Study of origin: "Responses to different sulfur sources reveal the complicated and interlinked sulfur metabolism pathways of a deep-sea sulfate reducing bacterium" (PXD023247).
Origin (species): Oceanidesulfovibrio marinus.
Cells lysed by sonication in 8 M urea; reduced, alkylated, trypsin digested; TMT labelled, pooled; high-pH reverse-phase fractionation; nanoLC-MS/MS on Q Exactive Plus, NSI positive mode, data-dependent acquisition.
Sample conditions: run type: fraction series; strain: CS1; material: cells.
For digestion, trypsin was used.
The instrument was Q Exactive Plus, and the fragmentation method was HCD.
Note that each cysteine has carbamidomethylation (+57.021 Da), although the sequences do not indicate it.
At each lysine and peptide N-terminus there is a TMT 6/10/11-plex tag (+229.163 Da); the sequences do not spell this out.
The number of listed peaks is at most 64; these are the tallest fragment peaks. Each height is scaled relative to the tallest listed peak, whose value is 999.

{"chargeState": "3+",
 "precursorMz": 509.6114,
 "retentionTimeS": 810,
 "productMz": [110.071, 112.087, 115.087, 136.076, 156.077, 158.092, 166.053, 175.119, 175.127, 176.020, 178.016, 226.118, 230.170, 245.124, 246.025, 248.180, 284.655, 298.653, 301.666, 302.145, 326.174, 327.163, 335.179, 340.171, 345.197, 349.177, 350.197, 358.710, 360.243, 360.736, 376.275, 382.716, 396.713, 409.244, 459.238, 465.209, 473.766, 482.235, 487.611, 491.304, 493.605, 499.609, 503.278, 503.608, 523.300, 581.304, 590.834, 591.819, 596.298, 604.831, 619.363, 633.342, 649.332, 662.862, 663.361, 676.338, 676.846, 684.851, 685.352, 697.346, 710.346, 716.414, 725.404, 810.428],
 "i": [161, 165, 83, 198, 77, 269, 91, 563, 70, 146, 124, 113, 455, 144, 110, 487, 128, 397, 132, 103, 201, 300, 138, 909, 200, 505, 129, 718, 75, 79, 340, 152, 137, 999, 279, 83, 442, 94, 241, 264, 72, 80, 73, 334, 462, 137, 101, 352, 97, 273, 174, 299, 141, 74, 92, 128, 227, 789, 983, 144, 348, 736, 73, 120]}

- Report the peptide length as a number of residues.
  Length: 9 residues.

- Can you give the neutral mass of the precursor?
  The neutral mass is 1525.812 Da, from (m/z − 1.00728) × 3.

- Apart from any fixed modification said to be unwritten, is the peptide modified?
  None to report.

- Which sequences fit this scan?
  DKDEVYGSR
Match confidence: confident, 99%
Other candidates: none close

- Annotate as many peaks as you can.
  [(409.24, "b3^2"), (175.12, "y1"), (523.30, "b5^2"), (230.17, "tag ion"), (473.77, "b4^2"), (591.82, "y8^2"), (710.35, "y6"), (503.61, "parent-H2O^3"), (633.34, "b7^2"), (604.83, "b6^2"), (158.09, "y1-NH3"), (345.20, "b1"), (136.08, "Y immonium"), (112.09, "R-NH3 immonium"), (245.12, "y2-NH3"), (581.30, "y5"), (302.15, "y3-NH3"), (482.24, "y4"), (465.21, "y4-NH3")]